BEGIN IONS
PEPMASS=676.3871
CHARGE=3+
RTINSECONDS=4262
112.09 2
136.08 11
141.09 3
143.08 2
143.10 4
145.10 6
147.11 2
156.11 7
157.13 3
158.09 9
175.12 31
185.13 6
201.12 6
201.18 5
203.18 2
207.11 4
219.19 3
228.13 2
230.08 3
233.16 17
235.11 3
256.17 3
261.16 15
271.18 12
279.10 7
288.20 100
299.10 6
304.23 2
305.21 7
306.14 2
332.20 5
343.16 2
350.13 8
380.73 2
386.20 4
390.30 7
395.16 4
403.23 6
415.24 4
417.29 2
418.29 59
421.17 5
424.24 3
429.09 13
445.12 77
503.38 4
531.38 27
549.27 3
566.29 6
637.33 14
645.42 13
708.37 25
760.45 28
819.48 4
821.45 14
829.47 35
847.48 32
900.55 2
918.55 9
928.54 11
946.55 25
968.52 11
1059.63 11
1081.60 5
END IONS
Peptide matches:
* (+304.21)-LLNDSVLFLAAYDLR, 0.99
Mods: an iTRAQ 8-plex tag on the N-terminus
Elemental formula: C87[13C]7H151N22[15N]O26
Calculated mass: 2026.1406 Da
Bonds covered: 14 of 14
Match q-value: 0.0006
Protein match: Tubulin-specific chaperone C (Tbcc, M0R7S2)
Protein positions: 96-110
Precursor neutral mass: 2026.139 Da
Order not fixed by the main ion series: none
Assigned peaks:
* 112.09 = immonium R-NH3
* 136.08 = immonium Y
* 143.08 = int AA
* 157.13 = int LA-CO
* 158.09 = y_1-NH3
* 175.12 = y_1
* 185.13 = int LA
* 207.11 = int AY-CO
* 228.13 = int LN
* 230.08 = int ND
* 233.16 = int LF-CO
* 235.11 = int AY
* 256.17 = int LAA
* 261.16 = int LF
* 271.18 = y_2-NH3
* 279.10 = int YD
* 288.20 = y_2
* 305.21 = whole tag
* 306.14 = int AAY
* 332.20 = int FLA
* 343.16 = int LND
* 350.13 = int AYD
* 386.20 = y_3-NH3
* 390.30 = a_1
* 403.23 = y_3
* 418.29 = b_1
* 421.17 = int AAYD
* 503.38 = a_2
* 531.38 = b_2
* 549.27 = y_4-NH3
* 566.29 = y_4
* 637.33 = y_5
* 645.42 = b_3
* 708.37 = y_6
* 760.45 = b_4
* 819.48 = a_5
* 821.45 = y_7
* 829.47 = b_5-H2O
* 847.48 = b_5
* 918.55 = a_6
* 928.54 = b_6-H2O
* 946.55 = b_6
* 968.52 = y_8
* 1059.63 = b_7
* 1081.60 = y_9

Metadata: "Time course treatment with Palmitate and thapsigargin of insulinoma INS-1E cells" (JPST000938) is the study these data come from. This one is from Rattus rattus. Proteins were cut into peptides with trypsin. Peptides were fragmented with HCD and the spectra were recorded on LTQ Orbitrap Velos.